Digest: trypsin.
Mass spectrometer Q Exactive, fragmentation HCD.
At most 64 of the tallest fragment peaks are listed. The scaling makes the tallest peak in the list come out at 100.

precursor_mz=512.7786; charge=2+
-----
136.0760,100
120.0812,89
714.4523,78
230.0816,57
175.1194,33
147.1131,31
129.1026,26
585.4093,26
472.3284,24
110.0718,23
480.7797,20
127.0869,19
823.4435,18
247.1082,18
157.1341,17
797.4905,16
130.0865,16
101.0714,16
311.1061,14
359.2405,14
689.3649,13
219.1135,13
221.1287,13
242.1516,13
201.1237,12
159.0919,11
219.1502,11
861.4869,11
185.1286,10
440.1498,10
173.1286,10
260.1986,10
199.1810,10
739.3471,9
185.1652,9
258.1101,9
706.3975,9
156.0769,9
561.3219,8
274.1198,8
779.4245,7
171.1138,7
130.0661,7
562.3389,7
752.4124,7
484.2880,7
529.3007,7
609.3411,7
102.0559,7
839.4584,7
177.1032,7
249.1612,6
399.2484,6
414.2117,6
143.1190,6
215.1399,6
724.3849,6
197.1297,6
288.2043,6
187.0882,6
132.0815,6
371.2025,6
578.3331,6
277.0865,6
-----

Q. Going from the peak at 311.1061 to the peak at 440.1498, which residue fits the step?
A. The spacing comes out at 129.0437. That corresponds to glutamate (E), residue mass 129.0426.

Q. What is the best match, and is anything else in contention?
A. YM[Oxidation]ELLALR (0.99)

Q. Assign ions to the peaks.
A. {"immonium E": 102.0559, "immonium Y": 136.0760, "y1": 175.1194, "b2-64": 247.1082, "y2": 288.2043, "b2": 311.1061, "y3": 359.2405, "b3": 440.1498, "y4": 472.3284, "precursor-64^2": 480.7797, "y5": 585.4093, "y6": 714.4523, "y7-64": 797.4905, "y7": 861.4869}

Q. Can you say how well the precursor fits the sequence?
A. Theory gives m/z 512.7784; the error is then +0.3 ppm.

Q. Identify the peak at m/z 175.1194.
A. That's y1 at m/z 175.1194, in other words the last residue (R), charge 1+.

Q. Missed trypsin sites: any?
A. No.